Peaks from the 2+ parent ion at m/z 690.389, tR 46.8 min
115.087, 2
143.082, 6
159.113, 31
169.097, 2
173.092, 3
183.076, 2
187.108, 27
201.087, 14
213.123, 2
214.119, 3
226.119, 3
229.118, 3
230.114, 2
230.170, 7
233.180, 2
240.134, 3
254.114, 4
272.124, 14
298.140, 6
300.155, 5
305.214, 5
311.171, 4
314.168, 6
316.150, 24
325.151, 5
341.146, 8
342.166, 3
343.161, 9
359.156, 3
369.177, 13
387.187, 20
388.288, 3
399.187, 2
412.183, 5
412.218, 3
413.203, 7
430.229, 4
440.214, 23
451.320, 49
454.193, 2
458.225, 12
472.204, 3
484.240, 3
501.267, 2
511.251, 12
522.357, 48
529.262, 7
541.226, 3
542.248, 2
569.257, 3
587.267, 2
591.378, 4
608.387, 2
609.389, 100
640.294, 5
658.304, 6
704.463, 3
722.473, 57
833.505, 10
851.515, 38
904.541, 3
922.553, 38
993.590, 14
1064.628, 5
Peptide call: SVEAAAELSAK[TMTpro]
P(correct): 99%
Other contenders: none
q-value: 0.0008; Protein match: Parathymosin (Ptms, P04550); Residues: 5-15; Species: Rattus norvegicus; Residues whose order the peaks leave open: S1-V2
Assigned peaks:
115.087  int AA-CO
143.082  int AA
159.113  a2
169.097  b2-H2O
173.092  int EA-CO
183.076  int EA-H2O
187.108  b2
201.087  int EA
214.119  int AAA
229.118  int VE
254.114  int EAA-H2O
272.124  int EAA
298.140  b3-H2O
300.155  int VEA
305.214  tag ion
316.150  b3
343.161  int EAAA
369.177  b4-H2O
387.187  b4
430.229  a5
440.214  b5-H2O
451.320  y1
458.225  b5
501.267  a6
511.251  b6-H2O
522.357  y2
529.262  b6
591.378  y3-H2O
609.389  y3
640.294  b7-H2O
658.304  b7
704.463  y4-H2O
722.473  y4
833.505  y5-H2O
851.515  y5
904.541  y6-H2O
922.553  y6
993.590  y7
1064.628  y8

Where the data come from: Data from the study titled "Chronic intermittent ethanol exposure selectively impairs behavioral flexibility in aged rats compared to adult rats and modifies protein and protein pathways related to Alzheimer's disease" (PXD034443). Material from Rattus norvegicus was analysed. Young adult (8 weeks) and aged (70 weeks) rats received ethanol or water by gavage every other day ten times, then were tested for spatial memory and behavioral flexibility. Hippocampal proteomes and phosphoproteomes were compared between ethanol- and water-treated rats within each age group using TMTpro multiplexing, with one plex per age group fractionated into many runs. Conditions of this sample: material: hippocampus; time: young adult (8 weeks old at start); tmt mix: ethanol gavage and water gavage rats; fraction: 10. The sample was digested using trypsin. Instrument = Q Exactive HF.